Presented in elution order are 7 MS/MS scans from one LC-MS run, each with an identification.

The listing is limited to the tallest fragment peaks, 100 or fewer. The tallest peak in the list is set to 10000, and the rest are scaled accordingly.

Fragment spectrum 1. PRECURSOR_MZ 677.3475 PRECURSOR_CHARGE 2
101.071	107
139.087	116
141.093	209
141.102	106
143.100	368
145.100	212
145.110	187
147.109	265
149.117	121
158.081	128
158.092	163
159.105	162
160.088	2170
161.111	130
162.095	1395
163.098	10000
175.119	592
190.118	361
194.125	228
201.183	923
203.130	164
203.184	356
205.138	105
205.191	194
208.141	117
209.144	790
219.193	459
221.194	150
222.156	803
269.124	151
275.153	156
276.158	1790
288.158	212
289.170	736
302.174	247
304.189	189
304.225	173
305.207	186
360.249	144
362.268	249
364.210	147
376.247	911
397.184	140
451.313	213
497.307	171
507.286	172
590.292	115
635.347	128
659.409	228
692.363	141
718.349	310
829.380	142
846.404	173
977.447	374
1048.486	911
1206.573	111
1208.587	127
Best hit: (+304.21)-AMQGAGTQER at M+1 (85%)
Mods: an iTRAQ 8-plex tag on the N-terminus
Elemental formula: C47[13C]7H93N18[15N]O19S
Calculated monoisotopic mass: 1351.6821 Da
Backbone bonds with an ion: 6 of 9
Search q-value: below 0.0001
Ion assignments: 376.247 b1 | 175.119 y1 | 977.447 y9 | 718.349 y7 | 846.404 y8 | 507.286 b2 | 158.092 y1-NH3 | 829.380 y8-NH3 | 692.363 b4 | 635.347 b3 | 590.292 y5 | 101.071 immonium Q

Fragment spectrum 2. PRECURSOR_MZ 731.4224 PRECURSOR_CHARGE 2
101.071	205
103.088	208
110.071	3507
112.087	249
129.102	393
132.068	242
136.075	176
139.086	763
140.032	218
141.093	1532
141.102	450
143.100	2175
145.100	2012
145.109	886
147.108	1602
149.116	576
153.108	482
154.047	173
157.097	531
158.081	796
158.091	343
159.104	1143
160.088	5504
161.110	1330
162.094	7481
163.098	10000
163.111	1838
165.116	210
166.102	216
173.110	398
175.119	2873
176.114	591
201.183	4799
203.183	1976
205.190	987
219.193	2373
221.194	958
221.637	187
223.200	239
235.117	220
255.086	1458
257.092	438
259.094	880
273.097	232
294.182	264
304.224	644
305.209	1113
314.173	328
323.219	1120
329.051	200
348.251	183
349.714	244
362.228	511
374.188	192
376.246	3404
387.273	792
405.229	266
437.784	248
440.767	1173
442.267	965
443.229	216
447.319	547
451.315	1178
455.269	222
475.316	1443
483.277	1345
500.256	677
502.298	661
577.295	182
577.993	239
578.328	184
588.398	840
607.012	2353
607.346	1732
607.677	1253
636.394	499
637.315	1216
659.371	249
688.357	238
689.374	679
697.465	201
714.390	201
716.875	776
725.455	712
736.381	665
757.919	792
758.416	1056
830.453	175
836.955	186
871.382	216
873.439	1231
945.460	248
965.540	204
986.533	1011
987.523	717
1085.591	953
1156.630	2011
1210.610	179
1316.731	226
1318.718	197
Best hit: (+304.21)-AVLHVHGGGGPR at M+1 (99%)
Mods: an iTRAQ 8-plex tag on the N-terminus
Elemental formula: C57[13C]7H105N22[15N]O16
Calculated monoisotopic mass: 1459.8315 Da
Backbone bonds with an ion: 8 of 11
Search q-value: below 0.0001
Ion assignments: 110.071 immonium H | 376.246 b1 | 175.119 y1 | 475.316 b2 | 873.439 y9 | 637.315 y7 | 305.209 tag ion | 986.533 y10 | 1085.591 y11 | 588.398 b3 | 725.455 b4 | 500.256 y6 | 736.381 y8 | 447.319 a2 | 158.091 y1-NH3 | 112.087 immonium R-NH3 | 443.229 y5 | 697.465 a4 | 348.251 a1

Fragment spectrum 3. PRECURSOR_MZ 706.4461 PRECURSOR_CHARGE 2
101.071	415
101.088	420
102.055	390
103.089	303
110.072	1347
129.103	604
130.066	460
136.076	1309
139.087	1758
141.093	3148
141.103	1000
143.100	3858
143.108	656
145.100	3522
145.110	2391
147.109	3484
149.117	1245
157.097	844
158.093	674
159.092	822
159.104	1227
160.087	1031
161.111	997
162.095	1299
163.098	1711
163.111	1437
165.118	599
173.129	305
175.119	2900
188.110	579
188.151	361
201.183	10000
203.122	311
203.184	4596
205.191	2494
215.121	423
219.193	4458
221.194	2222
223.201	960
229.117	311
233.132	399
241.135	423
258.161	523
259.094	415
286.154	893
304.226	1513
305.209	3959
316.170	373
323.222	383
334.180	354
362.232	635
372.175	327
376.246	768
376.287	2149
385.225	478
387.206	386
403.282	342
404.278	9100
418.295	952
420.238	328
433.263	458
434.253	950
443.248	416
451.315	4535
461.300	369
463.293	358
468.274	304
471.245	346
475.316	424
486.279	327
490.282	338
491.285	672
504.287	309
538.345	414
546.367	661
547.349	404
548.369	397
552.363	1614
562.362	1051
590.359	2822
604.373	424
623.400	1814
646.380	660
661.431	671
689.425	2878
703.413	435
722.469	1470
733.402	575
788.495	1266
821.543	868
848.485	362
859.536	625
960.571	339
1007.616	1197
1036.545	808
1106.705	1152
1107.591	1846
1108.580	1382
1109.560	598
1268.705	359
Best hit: (+304.21)-VWVVATK(+304.21) at M+1 (99%)
Mods: an iTRAQ 8-plex tag on the N-terminus and an iTRAQ 8-plex tag on K7
Elemental formula: C53[13C]14H111N15[15N]2O15
Calculated monoisotopic mass: 1409.8856 Da
Backbone bonds with an ion: 6 of 6
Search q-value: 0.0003
Ion assignments: 404.278 b1 | 451.315 y1 | 305.209 tag ion | 689.425 b3 | 590.359 b2 | 376.287 a1 | 623.400 y3 | 552.363 y2 | 722.469 y4 | 788.495 b4 | 1007.616 y6 | 562.362 a2 | 821.543 y5 | 159.092 immonium W | 661.431 a3 | 859.536 b5 | 960.571 b6

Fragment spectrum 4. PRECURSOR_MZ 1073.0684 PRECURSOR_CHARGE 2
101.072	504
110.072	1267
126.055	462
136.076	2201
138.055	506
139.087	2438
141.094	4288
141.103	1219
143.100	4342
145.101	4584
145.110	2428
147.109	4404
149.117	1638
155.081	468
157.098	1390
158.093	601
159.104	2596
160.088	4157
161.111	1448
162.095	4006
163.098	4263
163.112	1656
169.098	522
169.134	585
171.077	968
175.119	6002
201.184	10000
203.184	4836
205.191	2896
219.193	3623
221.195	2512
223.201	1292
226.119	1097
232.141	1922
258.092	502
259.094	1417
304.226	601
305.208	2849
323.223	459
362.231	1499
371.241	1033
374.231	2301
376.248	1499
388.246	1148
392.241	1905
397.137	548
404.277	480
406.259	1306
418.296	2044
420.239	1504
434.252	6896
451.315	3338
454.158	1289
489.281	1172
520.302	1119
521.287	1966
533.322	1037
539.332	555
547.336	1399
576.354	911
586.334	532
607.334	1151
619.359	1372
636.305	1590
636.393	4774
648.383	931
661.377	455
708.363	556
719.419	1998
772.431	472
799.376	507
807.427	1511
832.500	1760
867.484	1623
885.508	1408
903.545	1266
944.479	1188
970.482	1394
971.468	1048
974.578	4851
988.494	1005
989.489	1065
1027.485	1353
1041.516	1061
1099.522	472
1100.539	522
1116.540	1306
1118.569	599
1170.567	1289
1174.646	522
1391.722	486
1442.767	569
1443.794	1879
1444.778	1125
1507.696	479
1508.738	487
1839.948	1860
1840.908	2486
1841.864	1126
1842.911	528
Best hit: (+304.21)-SQSFSEAEPQLPPAPVR at M+1 (99%)
Mods: an iTRAQ 8-plex tag on the N-terminus
Elemental formula: C88[13C]7H150N25[15N]O30
Calculated monoisotopic mass: 2143.1216 Da
Backbone bonds with an ion: 10 of 16
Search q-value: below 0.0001
Ion assignments: 175.119 y1 | 974.578 y9 | 636.393 y6 | 392.241 b1 | 970.482 b6 | 619.359 y6-NH3 | 1170.567 b8 | 607.334 b3 | 520.302 b2 | 1041.516 b7 | 371.241 y3 | 158.093 y1-NH3 | 539.332 y5 | 1174.646 y11 | 101.072 immonium Q | 1508.738 b11

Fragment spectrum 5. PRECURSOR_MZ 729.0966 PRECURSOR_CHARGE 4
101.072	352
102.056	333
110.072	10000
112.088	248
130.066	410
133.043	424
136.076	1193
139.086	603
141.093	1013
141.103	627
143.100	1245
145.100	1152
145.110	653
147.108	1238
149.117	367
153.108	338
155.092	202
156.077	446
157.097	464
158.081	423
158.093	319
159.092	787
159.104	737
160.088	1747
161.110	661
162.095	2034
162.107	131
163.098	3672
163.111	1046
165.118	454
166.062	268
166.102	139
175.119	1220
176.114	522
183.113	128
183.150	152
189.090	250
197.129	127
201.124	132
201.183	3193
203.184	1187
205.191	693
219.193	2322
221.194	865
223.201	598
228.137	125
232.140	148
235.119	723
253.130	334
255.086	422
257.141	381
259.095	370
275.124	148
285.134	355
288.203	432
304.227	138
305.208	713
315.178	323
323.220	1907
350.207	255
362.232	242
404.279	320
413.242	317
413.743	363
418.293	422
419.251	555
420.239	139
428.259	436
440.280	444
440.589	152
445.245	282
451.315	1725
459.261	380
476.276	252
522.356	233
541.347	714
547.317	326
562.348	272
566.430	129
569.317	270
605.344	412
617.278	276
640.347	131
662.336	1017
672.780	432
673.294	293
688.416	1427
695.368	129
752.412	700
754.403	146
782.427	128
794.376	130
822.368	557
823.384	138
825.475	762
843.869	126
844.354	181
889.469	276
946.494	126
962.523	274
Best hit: (+304.21)-NGADC(+57.02)PC(+57.02)HQLDNLSHHFLIM(+15.99)GR at M+1 (90%)
Mods: an iTRAQ 8-plex tag on the N-terminus, carbamidomethylation on C5, carbamidomethylation on C7 and oxidation on M20
Elemental formula: C115[13C]7H190N39[15N]O37S3
Calculated monoisotopic mass: 2911.3583 Da
Backbone bonds with an ion: 12 of 21
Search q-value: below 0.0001
Ion assignments: 110.072 immonium H | 688.416 y6-CH4SO | 175.119 y1 | 662.336 b4 | 825.475 y7-CH4SO | 541.347 y5-CH4SO | 752.412 y6 | 822.368 b5 | 419.251 b1 | 428.259 y4-CH4SO | 672.780 b9++ | 133.043 immonium C(cam) | 605.344 y5 | 413.743 y7-CH4SO++ isotope | 101.072 immonium Q | 547.317 b3 | 315.178 y3-CH4SO | 158.093 y1-NH3 | 413.242 y7-CH4SO++ | 445.245 y7++ | 889.469 y7 | 476.276 b2 | 112.088 immonium R-NH3 | 232.140 y2 | 794.376 a5 | 843.869 b12++

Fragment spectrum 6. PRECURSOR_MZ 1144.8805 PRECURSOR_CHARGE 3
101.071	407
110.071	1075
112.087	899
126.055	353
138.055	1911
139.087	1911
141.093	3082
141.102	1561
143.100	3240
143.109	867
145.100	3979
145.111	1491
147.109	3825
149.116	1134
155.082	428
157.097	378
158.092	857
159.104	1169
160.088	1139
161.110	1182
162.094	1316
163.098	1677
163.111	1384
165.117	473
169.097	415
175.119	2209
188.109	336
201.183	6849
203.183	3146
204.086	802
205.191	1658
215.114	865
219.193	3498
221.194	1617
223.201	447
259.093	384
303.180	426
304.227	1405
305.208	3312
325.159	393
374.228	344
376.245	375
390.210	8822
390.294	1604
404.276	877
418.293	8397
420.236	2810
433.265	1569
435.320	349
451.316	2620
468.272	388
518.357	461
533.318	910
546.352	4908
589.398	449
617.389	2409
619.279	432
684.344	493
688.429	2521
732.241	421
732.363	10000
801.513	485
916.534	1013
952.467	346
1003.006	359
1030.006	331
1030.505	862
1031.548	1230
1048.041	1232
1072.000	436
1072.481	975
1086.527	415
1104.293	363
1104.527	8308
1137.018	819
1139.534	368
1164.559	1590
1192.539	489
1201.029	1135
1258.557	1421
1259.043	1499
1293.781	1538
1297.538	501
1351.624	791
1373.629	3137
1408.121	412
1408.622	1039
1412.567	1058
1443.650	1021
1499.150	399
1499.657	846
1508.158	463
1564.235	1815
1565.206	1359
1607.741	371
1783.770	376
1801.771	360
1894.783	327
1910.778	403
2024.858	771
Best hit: (+304.21)-LQAALDDEEAGGRPAMEPGN(+0.98)GSLDLGGDSAGR at M+1 (90%)
Mods: an iTRAQ 8-plex tag on the N-terminus and deamidation on N20
Elemental formula: C133[13C]7H227N42[15N]O55S
Calculated monoisotopic mass: 3430.6214 Da
Backbone bonds with an ion: 16 of 31
Ion assignments: 732.363 y8 | 390.210 y4 | 418.293 b1 | 1104.527 y12 | 546.352 b2 | 1373.629 y15 | 688.429 b4 | 617.389 b3 | 175.119 y1 | 1164.559 b20++ | 141.102 int. PA-CO | 1258.557 y26++ | 1565.206 b29++ | 1031.548 b7 | 1201.029 y25++ | 1408.622 y29++ isotope | 1443.650 y30++ | 916.534 b6 | 112.087 immonium R-NH3 | 215.114 y2-NH3 | 1030.505 b17++ isotope | 158.092 y1-NH3 | 1499.657 y31-NH3++ isotope | 1192.539 y25-NH3++ | 801.513 b5 | 518.357 a2 | 589.398 a3 | 1072.000 y23++ | 619.279 y7 | 155.082 int. PG | 303.180 y3 | 169.097 int. PA | 1086.527 y12-H2O | 1408.121 y29++ | 101.071 immonium Q | 1499.150 y31-NH3++ | 259.093 int. EE | 1783.770 y19-H2O | 1801.771 y19 | 1030.006 b17++

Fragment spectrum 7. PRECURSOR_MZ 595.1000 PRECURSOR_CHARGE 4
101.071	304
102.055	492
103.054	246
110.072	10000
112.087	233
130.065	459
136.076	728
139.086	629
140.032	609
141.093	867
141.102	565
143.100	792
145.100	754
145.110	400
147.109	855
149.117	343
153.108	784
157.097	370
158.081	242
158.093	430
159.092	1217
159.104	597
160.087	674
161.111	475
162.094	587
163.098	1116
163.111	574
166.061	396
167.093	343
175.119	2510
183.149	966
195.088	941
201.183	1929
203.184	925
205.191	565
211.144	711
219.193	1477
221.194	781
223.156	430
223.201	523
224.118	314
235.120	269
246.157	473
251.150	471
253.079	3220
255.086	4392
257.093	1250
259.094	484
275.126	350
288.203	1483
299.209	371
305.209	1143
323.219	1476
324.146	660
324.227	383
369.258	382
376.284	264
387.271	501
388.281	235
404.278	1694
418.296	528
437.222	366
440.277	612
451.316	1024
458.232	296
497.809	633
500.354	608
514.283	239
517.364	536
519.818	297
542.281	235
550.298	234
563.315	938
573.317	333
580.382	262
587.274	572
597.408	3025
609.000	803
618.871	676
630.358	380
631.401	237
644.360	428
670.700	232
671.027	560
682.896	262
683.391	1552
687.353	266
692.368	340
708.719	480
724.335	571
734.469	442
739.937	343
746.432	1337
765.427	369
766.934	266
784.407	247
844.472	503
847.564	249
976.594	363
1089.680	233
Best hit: (+304.21)-VINDPIHGHIELHPLLVR at M+1 (99%)
Mods: an iTRAQ 8-plex tag on the N-terminus
Elemental formula: C102[13C]7H178N31[15N]O27
Calculated monoisotopic mass: 2375.3744 Da
Backbone bonds with an ion: 12 of 17
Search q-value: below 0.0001
Ion assignments: 110.072 immonium H | 597.408 y5 | 175.119 y1 | 404.278 b1 | 746.432 b4 | 500.354 y4 | 517.364 b2 | 387.271 y3 | 102.055 immonium E | 734.469 y6 | 158.093 y1-NH3 | 644.360 b9++ | 324.227 int. PLL | 299.209 y5++ | 765.427 b11++ | 976.594 y8 | 376.284 a1 | 580.382 y5-NH3 | 631.401 b3 | 542.281 int. PIHGH | 112.087 immonium R-NH3 | 1089.680 y9

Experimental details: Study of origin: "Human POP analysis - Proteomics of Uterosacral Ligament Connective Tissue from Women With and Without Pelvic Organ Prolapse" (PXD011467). Sample origin: Homo sapiens. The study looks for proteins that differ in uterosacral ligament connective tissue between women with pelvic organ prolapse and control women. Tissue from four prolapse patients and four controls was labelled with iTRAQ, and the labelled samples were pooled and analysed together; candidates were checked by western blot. Tissue ground in liquid nitrogen, extracted in SDS/DTT/Tris buffer at 95 °C with sonication, tryptic digestion, iTRAQ labelling, LC-MS/MS on a Q Exactive. Experimental condition: material: uterosacral ligament connective tissue. The protein sample was treated with trypsin for digestion. The mass spectrometer was Q Exactive.